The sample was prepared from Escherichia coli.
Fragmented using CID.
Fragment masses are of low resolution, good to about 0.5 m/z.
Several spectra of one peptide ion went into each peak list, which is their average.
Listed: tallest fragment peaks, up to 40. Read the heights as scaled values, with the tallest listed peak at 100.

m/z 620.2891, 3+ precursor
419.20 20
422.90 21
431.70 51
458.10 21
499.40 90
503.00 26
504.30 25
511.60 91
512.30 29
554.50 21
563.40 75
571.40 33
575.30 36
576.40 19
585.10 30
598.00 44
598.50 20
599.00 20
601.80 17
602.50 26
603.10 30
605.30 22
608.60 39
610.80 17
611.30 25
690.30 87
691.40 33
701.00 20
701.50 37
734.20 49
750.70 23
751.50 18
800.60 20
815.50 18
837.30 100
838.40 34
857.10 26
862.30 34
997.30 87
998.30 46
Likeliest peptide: DDKVYLQC[+57.0215]FDADELK
ID confidence: secure
Modified residues: carbamidomethylation on C8 | Theoretical neutral mass: 1857.8455 Da | Intensity explained: 72% | Bonds covered: 10 of 14 | Organism: Escherichia coli | Order not fixed by the main ion series: D1-K3, Y5-L6, D12-E13
Annotation: 837.30: y7 | 511.60: b8++ | 499.40: y8++ | 690.30: y6 | 997.30: y8 | 563.40: y9++ | 431.70: b7++ | 734.20: b6 | 998.30: y8 M+1 | 701.50: y11++ | 575.30: y5 | 862.30: b7 | 838.40: y7 M+1 | 691.40: y6 M+1 | 585.10: b9++ | 603.10: b5-H2O | 857.10: b14++ | 504.30: y4 | 750.70: y12++ | 458.10: b4 | 419.20: y7++ | 800.60: b13++ | 610.80: y10-H2O++